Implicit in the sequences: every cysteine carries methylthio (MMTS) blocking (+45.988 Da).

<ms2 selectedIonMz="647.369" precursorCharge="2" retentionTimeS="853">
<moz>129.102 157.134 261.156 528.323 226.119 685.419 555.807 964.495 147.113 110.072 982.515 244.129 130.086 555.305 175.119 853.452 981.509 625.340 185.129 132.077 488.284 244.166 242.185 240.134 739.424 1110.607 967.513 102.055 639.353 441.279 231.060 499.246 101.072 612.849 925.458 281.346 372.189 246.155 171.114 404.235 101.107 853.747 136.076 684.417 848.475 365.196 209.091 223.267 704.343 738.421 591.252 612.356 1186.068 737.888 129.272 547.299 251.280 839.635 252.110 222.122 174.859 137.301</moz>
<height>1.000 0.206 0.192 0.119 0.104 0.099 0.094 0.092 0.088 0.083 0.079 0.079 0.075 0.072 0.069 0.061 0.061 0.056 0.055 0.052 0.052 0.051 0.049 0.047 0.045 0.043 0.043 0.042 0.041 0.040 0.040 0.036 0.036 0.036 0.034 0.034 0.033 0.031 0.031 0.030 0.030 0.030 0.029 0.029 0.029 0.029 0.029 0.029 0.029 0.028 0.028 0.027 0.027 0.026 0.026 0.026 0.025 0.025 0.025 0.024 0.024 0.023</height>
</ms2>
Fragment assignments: immonium Q 101.072, immonium K 101.107, immonium H 110.072, y1-H2O 129.102, y1-NH3 130.086, y1 147.113, a2 157.134, b2 185.129, y2-NH3 244.129, y2 261.156, internal-KQD 372.189, b4 441.279, y4 488.284, y9++ 555.305, y9++ M+1 555.807, y5 625.340, y6 738.421, y7 853.452, y8 981.509
Proposed sequence: ALKQDLHNINK - confident
Mods: none
Chemical formula: C56H96N18O17
Calculated mass: 1292.7201 Da
Bonds covered: 8 of 10
Protein: Uncharacterized protein LOC103508016 (LOC103508016, A0A1S3CZ45)
Residues: 92-102
Residues the ladder does not order: A1-L2, N8-I9

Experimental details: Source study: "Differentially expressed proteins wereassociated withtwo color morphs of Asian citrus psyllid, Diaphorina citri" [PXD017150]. organism=Diaphorina citri. Digested with trypsin. Instrument for these spectra: Q Exactive.